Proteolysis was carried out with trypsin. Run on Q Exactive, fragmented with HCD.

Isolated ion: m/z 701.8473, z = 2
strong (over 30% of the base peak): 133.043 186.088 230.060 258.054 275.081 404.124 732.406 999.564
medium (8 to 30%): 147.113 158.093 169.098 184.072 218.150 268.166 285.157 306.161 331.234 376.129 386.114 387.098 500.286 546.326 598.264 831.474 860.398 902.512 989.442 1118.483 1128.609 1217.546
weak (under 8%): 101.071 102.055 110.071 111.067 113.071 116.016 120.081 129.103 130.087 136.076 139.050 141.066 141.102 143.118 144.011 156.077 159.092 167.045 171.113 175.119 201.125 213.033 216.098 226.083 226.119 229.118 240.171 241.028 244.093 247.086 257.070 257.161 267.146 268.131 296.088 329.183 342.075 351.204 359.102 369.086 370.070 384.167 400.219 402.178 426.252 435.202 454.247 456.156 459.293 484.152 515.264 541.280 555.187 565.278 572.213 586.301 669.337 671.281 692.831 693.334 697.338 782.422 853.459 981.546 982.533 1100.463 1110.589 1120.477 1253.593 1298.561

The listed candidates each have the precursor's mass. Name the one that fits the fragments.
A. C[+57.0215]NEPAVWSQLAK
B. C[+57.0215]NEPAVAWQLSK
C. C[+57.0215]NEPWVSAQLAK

C[+57.0215]NEPAVWSQLAK (A).

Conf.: high, 99%
Ions assigned: 101.071 -> imm(Q) | 102.055 -> imm(E) | 129.103 -> y1-H2O | 130.087 -> y1-NH3 | 133.043 -> a1 | 141.102 -> int(PA-CO) | 143.118 -> int(AV-CO) | 147.113 -> y1 | 159.092 -> imm(W) | 169.098 -> int(PA) | 171.113 -> int(AV) | 201.125 -> y2-NH3 | 216.098 -> int(SQ) | 218.150 -> y2 | 226.083 -> int(NE-H2O) | 244.093 -> int(NE) | 247.086 -> a2 | 257.070 -> b2-H2O | 258.054 -> b2-NH3 | 268.166 -> int(PAV) | 275.081 -> b2 | 329.183 -> int(SQL) | 331.234 -> y3 | 376.129 -> a3 | 384.167 -> int(WSQ-H2O) | 386.114 -> b3-H2O | 387.098 -> b3-NH3 | 400.219 -> int(SQLA) | 402.178 -> int(WSQ) | 404.124 -> b3 | 454.247 -> int(PAVW) | 459.293 -> y4 | 484.152 -> b4-NH3 | 500.286 -> y9²⁺ | 515.264 -> int(WSQL) | 541.280 -> int(PAVWS) | 546.326 -> y5 | 555.187 -> b5-NH3 | 572.213 -> b5 | 669.337 -> int(PAVWSQ) | 671.281 -> b6 | 693.334 -> precursor-NH3²⁺ | 732.406 -> y6 | 831.474 -> y7 | 902.512 -> y8 | 981.546 -> y9-H2O | 982.533 -> y9-NH3 | 999.564 -> y9 | 1110.589 -> y10-H2O | 1128.609 -> y10